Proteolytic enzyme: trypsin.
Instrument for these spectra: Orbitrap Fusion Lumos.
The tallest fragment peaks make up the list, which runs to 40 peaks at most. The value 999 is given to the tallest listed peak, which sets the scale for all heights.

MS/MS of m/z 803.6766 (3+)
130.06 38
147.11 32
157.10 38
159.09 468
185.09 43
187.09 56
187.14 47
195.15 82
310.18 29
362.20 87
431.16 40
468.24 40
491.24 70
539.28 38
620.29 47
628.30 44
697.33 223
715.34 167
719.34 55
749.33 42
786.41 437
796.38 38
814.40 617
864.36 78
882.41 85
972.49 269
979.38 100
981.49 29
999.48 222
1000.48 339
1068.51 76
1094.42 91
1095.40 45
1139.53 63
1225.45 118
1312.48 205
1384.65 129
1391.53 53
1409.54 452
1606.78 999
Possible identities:
1. RVEDQSVWPSM[Oxidation]DDDEEEAGAK (strong, 90%)
PTMs: oxidation on M11
Chemical formula: C98H149N27O42S
Mass error: +0.2 ppm
Measured neutral mass: 2408.008 Da
Annotation: 814.40: b(7) | 159.09: imm W | 1409.54: y(13) | 786.41: a(7) | 1000.48: b(8) | 972.49: a(8) | 697.33: b(6)-H2O | 1312.48: y(12) | 715.34: b(6) | 1225.45: y(11) | 1391.53: y(13)-H2O | 628.30: b(5) | 185.09: int PS | 157.10: int PS-CO | 147.11: y(1)